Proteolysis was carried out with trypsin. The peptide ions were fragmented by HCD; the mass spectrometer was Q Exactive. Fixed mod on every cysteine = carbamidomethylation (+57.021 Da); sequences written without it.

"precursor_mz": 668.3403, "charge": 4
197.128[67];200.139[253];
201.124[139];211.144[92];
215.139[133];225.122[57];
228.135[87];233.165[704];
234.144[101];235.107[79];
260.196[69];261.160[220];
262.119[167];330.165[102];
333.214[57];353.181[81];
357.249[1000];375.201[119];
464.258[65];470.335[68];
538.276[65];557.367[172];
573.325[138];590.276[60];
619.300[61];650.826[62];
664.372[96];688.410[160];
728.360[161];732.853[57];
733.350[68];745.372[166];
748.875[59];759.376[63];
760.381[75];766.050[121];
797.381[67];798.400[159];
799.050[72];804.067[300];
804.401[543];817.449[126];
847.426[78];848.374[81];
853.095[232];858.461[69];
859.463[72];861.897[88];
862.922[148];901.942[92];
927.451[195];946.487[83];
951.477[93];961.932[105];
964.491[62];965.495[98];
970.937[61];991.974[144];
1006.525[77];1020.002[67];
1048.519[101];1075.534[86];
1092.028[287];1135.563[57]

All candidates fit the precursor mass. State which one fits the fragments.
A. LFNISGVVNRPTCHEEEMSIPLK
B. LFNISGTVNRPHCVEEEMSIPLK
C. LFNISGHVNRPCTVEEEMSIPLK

C, LFNISGHVNRPCTVEEEMSIPLK.

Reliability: secure, 99%
Fragment matches: 200.139 = NI-CO internal, 201.124 = IS internal, 211.144 = IP internal, 228.135 = NI internal, 233.165 = a2+, 260.196 = y2+, 261.160 = b2+, 262.119 = FN internal, 330.165 = TVE internal, 357.249 = y3+, 375.201 = b3+, 470.335 = y4+, 538.276 = y9++, 557.367 = y5+, 688.410 = y6+, 728.360 = y19+++, 748.875 = b13++, 766.050 = y20+++, 798.400 = b14++, 804.067 = y21+++, 804.401 = b21+++, 817.449 = y7+, 853.095 = y22+++, 862.922 = b15++, 901.942 = y15++, 927.451 = b16++, 946.487 = y8+, 951.477 = y16++, 964.491 = b9-H2O+, 965.495 = b9-NH3+, 991.974 = b17++, 1020.002 = y17++, 1048.519 = y18++, 1075.534 = y9+, 1092.028 = y19++